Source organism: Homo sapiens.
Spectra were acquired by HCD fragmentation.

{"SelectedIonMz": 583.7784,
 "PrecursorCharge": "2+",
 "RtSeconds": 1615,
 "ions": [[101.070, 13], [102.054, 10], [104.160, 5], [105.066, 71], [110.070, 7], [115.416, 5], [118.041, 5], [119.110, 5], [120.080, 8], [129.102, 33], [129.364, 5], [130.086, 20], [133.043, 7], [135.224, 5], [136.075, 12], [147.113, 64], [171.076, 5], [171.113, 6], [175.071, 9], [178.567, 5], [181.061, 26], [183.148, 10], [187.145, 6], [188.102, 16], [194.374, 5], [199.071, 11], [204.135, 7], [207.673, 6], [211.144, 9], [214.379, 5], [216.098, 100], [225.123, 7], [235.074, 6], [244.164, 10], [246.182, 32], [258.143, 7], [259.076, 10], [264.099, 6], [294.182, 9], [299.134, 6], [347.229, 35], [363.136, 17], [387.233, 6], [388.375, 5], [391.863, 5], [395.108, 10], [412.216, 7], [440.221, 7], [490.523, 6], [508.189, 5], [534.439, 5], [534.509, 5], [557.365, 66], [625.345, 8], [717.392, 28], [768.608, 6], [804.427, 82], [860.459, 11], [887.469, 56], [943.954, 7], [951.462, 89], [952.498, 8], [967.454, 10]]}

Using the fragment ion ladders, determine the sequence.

A precursor at m/z 583.7784 with charge 2+ means a neutral mass of 1165.542 Da.

The y series goes from the C-terminus, and its starting value is water plus a proton (19.018):
y1 147.113: +128.095 = K
y2 246.182: +99.069 = V
y3 347.229: +101.047 = T
y5 557.365: +210.136 = a gap, perhaps L/I + P
y6 717.392: +160.027 = C(+57.02)
y7 804.427: +87.035 = S
y8 951.462: +147.035 = M(+15.99)
Final y -> MH+: 215.09 = a gap, perhaps N + T, or Q + S

From the N-terminus, the b series, with one proton (1.007) as its origin:
b2 216.098: +215.091 = a gap, perhaps N + T, or Q + S
b3 363.136: +147.038 = M(+15.99)

Together the steps give (215.091 Da)M[Oxidation]SC[Carbamidomethyl](210.136 Da)TVK, with each open stretch written as its mass.

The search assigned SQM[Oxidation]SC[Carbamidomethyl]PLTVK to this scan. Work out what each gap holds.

215.091: SQ, 215.091 by calculation
210.136: PL, 210.137 by calculation
The peptide's calculated mass is 1165.547 Da.

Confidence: very high, 99%
Peak labels: 101.070 is Q immonium | 129.102 is y1-H2O | 130.086 is y1-NH3 | 133.043 is C(cam) immonium | 147.113 is y1 | 183.148 is int(PL-CO) | 188.102 is a2 | 199.071 is b2-NH3 | 211.144 is int(PL) | 216.098 is b2 | 235.074 is int(M[Oxidation]S) | 246.182 is y2 | 299.134 is b3-CH4SO | 347.229 is y3 | 363.136 is b3 | 395.108 is int(M[Oxidation]SC[Carbamidomethyl]) | 557.365 is y5 | 717.392 is y6 | 804.427 is y7 | 887.469 is y8-CH4SO | 951.462 is y8